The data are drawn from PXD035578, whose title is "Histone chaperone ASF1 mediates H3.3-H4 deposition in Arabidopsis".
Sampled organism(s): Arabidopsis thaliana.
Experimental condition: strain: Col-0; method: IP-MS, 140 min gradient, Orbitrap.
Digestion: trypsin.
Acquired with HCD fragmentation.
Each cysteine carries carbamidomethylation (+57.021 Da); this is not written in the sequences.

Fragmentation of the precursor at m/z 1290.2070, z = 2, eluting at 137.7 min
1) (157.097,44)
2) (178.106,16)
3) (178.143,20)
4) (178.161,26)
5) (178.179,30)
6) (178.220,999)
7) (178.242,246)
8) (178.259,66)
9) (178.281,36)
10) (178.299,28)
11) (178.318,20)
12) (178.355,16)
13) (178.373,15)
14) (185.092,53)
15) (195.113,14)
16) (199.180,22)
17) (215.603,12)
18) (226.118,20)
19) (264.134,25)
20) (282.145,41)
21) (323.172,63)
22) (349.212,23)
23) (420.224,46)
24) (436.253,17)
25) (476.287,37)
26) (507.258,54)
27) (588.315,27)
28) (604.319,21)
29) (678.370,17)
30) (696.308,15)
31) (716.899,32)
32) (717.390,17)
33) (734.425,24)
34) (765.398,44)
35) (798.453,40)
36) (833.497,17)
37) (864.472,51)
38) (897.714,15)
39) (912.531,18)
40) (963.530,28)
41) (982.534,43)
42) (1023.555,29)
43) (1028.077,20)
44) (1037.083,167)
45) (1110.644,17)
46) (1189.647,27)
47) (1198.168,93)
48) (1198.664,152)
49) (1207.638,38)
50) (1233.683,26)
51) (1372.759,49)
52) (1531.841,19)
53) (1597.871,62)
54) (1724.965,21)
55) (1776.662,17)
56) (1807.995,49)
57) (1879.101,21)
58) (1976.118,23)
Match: SPPPQPPAPLPQPIQAVVSTLDTTK (confidence 0.99)
Modifications: none
Monoisotopic mass: 2578.4007 Da
Precursor mass error: -0.5 ppm
Explained intensity: 41%
Backbone bonds with an ion: 12 of 24
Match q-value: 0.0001
Precursor neutral mass: 2578.399 Da
Order not fixed by the main ion series: S1-P2, P4-Q5, P7-A8, P9-L10, P11-Q12, P13-A16, T20-D22, T23-K25
Labelled peaks:
157.097,a2
185.092,b2
264.134,b3-H2O
282.145,b3
323.172,internal-PPQ
349.212,y3
420.224,internal-PPPQ
436.253,internal-PLPQ
476.287,internal-PPAPL
507.258,b5
588.315,internal-PPQPPA
604.319,b6
678.370,y6
765.398,y7
864.472,y8
963.530,y9
982.534,b10
1028.077,y20-H2O^2
1037.083,y20^2
1189.647,b12-H2O
1198.168,y23^2
1198.664,y23^2 13C
1207.638,b12
1372.759,y13
1597.871,y15
1807.995,y17
1976.118,y19